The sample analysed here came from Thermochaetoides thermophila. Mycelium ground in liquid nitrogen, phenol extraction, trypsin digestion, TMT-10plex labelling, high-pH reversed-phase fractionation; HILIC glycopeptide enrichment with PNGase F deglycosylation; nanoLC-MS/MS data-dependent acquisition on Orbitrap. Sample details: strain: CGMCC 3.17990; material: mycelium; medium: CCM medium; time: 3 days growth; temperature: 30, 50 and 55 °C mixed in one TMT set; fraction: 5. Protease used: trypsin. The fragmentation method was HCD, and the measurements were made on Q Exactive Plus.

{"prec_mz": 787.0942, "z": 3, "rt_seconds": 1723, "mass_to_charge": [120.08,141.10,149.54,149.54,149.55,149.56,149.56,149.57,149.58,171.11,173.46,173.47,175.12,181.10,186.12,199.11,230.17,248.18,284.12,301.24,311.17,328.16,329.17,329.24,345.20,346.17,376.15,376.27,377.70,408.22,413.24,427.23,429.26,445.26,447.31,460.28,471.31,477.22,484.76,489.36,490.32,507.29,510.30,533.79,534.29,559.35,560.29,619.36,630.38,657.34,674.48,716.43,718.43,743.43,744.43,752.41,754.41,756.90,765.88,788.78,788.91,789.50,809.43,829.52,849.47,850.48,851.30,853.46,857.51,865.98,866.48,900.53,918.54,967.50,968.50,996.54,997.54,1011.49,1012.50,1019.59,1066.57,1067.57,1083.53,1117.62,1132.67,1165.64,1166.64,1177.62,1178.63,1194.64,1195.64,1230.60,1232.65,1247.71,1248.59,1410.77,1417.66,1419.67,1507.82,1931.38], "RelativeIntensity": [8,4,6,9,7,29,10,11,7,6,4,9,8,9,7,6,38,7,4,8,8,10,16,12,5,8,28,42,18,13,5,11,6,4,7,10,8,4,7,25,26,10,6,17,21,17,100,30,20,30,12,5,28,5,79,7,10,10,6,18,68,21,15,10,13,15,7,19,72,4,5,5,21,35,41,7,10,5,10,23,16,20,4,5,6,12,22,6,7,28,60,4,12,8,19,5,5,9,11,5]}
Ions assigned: 376.27 -> y1 +K[TMT6plex], 490.32 -> y2 +N, 619.36 -> y3 +E, 718.43 -> y4 +V, 849.47 -> y5 +M, 996.54 -> y6 +F, 1194.64 -> y8 +PT, 445.26 -> b2 +[TMT6plex]-SQ, 560.29 -> b3 +D, 657.34 -> b4 +P, 853.46 -> b6 +PV, 967.50 -> b7 +N, 1066.57 -> b8 +V, 1165.64 -> b9 +V, 311.17 -> PVN internal, 328.16 -> PTF-H2O internal, 346.17 -> PTF internal, 408.22 -> PPVN internal, 477.22 -> PTFM internal, 507.29 -> PPVNV internal, 120.08 -> imm. F, 230.17 -> tag ion, 968.50 -> b7 M+1, 1067.57 -> b8 M+1
Assignment: [TMT6plex]-SQDPPVNVVPTFMVENK[TMT6plex]
Match probability: 99%
Modifications: a TMT 6/10/11-plex tag on the N-terminus and a TMT 6/10/11-plex tag on K17
Matched intensity: 35%
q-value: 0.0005
Order not fixed by the main ion series: S1-Q2, P5-V6, P10-T11